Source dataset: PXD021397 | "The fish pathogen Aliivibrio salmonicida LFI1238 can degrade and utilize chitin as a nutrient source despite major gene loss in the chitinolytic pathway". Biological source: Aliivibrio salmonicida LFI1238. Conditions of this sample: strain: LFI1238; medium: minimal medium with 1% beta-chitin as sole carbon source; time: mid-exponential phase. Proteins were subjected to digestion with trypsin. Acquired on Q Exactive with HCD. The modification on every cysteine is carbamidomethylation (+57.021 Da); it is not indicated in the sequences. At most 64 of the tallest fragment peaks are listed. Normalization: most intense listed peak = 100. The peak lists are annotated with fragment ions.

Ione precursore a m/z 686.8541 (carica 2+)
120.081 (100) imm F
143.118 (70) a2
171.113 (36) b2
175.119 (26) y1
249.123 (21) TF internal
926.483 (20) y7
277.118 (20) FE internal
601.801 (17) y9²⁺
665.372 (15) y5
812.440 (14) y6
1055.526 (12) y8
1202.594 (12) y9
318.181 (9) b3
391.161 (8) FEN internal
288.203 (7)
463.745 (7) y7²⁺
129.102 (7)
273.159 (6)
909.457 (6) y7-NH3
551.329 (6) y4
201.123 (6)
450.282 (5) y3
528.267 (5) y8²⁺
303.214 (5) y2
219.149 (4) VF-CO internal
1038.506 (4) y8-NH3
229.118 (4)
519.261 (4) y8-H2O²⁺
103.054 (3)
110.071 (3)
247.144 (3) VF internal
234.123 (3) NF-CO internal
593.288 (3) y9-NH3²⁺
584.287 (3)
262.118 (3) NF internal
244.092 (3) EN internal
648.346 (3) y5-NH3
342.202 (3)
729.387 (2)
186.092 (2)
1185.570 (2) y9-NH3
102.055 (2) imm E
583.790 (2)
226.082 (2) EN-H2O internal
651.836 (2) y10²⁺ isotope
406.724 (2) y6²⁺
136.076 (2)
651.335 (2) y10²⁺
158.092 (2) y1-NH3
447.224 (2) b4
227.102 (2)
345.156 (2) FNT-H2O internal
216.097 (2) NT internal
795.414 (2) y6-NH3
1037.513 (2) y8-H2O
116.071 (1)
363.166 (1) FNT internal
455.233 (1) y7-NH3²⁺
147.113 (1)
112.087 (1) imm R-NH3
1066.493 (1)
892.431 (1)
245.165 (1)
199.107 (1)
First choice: AVFENFNTFKR [99%]
Chemical formula: C64H93N17O17
Calculated monoisotopic mass: 1371.6935 Da
Mass error: +0.1 ppm
Bond coverage: 10 of 10
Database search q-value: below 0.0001
Protein: Exported protein (VSAL_I0356, B6EL36)
Protein's organism: Aliivibrio salmonicida
Neutral mass: 1371.694 Da